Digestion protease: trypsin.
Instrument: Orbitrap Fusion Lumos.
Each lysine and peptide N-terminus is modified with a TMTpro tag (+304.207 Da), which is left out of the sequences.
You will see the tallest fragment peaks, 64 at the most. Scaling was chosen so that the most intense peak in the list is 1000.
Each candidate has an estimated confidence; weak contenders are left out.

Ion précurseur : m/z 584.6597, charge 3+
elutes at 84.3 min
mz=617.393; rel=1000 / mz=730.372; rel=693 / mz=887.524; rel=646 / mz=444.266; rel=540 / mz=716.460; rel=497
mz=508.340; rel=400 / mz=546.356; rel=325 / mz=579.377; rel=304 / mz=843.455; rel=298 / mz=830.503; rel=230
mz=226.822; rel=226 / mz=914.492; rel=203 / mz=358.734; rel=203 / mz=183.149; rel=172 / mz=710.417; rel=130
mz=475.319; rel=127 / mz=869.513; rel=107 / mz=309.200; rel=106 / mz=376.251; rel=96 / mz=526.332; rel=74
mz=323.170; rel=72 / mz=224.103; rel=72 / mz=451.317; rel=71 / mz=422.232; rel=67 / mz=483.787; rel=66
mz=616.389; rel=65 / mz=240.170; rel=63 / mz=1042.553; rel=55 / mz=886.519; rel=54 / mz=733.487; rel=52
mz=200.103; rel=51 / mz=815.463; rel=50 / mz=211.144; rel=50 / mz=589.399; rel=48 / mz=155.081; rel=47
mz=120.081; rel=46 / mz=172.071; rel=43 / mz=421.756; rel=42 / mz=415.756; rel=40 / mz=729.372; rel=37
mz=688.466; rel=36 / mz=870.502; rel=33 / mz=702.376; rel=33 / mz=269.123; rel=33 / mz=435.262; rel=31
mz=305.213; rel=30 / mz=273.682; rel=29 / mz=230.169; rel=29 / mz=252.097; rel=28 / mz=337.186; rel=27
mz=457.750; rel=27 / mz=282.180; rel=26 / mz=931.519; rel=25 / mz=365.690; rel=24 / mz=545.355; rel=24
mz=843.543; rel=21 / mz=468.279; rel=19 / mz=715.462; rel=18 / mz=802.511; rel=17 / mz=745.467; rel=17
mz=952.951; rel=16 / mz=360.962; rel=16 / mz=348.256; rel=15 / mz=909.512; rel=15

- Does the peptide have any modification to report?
  No.

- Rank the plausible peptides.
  {"YDFLAQMAGK": 0.99}

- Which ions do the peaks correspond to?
  y1 451.317
y2 508.340
y3 579.377
y4 710.417
y6 909.512
b1 468.279
b3 730.372
b4 843.455
b5 914.492
b6 1042.553
a3 702.376
a4 815.463
immonium F 120.081
whole tag 305.213

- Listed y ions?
  y1, y2, y3, y4 and y6.

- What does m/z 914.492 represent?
  It is b5 at m/z 914.492: the first 5 residues (YDFLA), charge 1+.